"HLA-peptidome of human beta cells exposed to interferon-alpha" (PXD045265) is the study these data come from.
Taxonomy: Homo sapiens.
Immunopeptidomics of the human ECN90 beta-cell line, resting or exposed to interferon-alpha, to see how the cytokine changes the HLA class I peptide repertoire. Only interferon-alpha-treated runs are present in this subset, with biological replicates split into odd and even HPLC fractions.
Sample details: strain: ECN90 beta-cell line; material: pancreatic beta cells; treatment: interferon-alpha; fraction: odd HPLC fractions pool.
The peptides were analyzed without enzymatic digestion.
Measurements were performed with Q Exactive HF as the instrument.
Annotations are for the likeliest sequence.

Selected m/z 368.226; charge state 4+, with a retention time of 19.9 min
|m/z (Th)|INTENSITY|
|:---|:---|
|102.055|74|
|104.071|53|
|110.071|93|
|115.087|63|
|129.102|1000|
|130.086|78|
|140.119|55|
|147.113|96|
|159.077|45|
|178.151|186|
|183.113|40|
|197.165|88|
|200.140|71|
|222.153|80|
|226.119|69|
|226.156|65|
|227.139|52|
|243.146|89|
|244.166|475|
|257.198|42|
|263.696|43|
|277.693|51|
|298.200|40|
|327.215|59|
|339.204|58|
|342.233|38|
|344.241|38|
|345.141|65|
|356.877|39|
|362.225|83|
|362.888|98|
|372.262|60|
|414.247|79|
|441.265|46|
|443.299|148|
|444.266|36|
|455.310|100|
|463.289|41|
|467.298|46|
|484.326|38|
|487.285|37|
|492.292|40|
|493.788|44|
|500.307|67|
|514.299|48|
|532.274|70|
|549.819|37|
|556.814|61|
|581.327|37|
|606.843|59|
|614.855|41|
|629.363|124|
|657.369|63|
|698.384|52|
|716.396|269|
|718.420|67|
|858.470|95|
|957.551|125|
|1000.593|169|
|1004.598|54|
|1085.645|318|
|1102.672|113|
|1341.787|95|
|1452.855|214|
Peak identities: 102.055 Imm-E; 129.102 y1-H2O+; 130.086 y1-NH3+; 147.113 y1+; 222.153 y4++; 226.156 y2-H2O+; 227.139 y2-NH3+; 244.166 y2+; 298.200 b5-NH3++; 339.204 b3-NH3+; 342.233 b6++; 345.141 ASGE internal; 372.262 y3+; 441.265 b9-NH3++; 443.299 y4+; 467.298 b4-NH3+; 484.326 b4+; 493.788 y10++; 514.299 b10++; 549.819 b11++; 614.855 y12++; 629.363 y6+; 698.384 y7-H2O+; 716.396 y7+; 858.470 y9+; 1341.787 y13+
Call: KLNKKAASGEAKPK (0.99)
Mods: none
Molecular formula: C64H116N20O19
Calculated mass: 1468.8726 Da
Share of listed intensity explained: 52%
Bond coverage: 11 of 13
Order not fixed by the main ion series: N3-K4, G9-E10